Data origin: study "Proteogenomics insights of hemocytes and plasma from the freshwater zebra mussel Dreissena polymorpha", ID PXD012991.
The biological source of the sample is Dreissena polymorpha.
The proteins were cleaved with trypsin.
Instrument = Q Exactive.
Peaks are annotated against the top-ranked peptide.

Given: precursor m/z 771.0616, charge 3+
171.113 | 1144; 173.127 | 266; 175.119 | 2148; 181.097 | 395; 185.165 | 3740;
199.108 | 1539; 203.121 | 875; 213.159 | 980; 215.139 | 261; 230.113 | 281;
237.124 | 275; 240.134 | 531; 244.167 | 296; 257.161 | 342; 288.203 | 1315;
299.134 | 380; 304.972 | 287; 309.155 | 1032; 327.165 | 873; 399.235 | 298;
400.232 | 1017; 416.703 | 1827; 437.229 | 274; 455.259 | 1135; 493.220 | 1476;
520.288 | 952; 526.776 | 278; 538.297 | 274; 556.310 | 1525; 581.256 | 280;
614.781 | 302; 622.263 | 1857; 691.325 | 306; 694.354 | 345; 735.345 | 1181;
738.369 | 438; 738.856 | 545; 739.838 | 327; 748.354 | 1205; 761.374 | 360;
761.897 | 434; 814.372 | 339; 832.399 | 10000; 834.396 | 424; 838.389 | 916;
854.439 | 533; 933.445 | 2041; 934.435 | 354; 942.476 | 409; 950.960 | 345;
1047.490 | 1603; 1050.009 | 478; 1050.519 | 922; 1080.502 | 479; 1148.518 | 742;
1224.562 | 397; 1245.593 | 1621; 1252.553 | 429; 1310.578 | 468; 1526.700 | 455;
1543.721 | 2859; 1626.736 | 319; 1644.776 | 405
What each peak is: 171.113 is int. PT-CO, 175.119 is y1, 181.097 is int. PT-H2O, 185.165 is a2, 199.108 is int. PT, 213.159 is b2, 230.113 is int. TQ, 257.161 is int. QK, 299.134 is int. PNS, 309.155 is int. PTQ-H2O, 327.165 is int. PTQ, 416.703 is y7++, 455.259 is int. PTQK, 493.220 is y4, 556.310 is int. PTQKT, 614.781 is y11-NH3++, 622.263 is y5, 735.345 is y6, 832.399 is y7, 933.445 is y8, 950.960 is y17++, 1047.490 is y9, 1050.009 is y19++, 1050.519 is y19++ iso1, 1245.593 is y11, 1526.700 is y14-NH3, 1543.721 is y14, 1626.736 is y15-H2O, 1644.776 is y15
Peptide call: VLPTQKTPNSPTNTPLEC(+57.02)ASR
How sure: 99%
PTMs: carbamidomethylation on C18
Molecular formula: C97H163N29O34S
Error: -0.4 ppm
Cleavages seen: 12 of 20
Source protein: WSC domain-containing protein (DPMN_146492, A0A9D4FAE9)
Protein positions: 158-178
Taxon: Dreissena polymorpha